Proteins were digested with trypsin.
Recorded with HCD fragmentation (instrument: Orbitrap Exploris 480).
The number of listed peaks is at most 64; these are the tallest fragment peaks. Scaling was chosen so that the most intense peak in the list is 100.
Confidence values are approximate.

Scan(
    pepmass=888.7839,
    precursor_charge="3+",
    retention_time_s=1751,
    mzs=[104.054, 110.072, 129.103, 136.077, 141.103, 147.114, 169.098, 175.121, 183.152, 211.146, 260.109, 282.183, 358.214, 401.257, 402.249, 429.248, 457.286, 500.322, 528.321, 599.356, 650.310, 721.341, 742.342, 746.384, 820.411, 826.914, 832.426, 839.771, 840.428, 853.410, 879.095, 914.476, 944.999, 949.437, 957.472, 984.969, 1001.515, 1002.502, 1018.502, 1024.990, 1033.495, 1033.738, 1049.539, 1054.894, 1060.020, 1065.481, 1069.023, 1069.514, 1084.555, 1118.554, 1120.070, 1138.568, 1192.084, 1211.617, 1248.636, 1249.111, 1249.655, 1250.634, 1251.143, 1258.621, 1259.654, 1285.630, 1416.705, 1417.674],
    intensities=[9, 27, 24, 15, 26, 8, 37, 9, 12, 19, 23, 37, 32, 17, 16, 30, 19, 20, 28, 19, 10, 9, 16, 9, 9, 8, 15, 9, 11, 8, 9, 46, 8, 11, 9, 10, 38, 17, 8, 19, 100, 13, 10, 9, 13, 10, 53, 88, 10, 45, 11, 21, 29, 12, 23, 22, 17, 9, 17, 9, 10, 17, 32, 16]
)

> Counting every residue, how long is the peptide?
Length: 24 residues.

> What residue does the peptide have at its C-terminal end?
Arginine (R).

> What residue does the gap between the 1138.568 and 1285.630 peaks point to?
For a gap of 147.062, the match is phenylalanine (F), with residue mass 147.068.

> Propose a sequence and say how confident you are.
APLFVAPAMNHVMFHSPATQDNLR
Estimated probability: 0.99

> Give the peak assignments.
y1+ +R = 175.121, y3+ +NL = 402.249, y6+ +TQD = 746.384, y8+ +PA = 914.476, y9+ +S = 1001.515, y10+ +H = 1138.568, y11+ +F = 1285.630, y12+ +M = 1416.705, y14++ +HV = 826.914, y16++ +MN = 949.437, y17++ +A = 984.969, y18++ +P = 1033.495, y19++ +A = 1069.023, y20++ +V = 1118.554, y21++ +F = 1192.084, y22++ +L = 1248.636, b2+ +AP = 169.098, b3+ +L = 282.183, b4+ +F = 429.248, b5+ +V = 528.321, b6+ +A = 599.356, b15++ = 832.426, y18-NH3++ = 1024.990, y19-H2O++ = 1060.020, a2+ = 141.103, a4+ = 401.257, int PL-CO = 183.152, int PL = 211.146, int PLF = 358.214, int PLFV = 457.286, int PAMNHV = 650.310, immonium M = 104.054, immonium H = 110.072

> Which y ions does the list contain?
y1, y3, y6, y8, y9, y10, y11, y12, y14, y16, y17, y18, y19, y20, y21 and y22.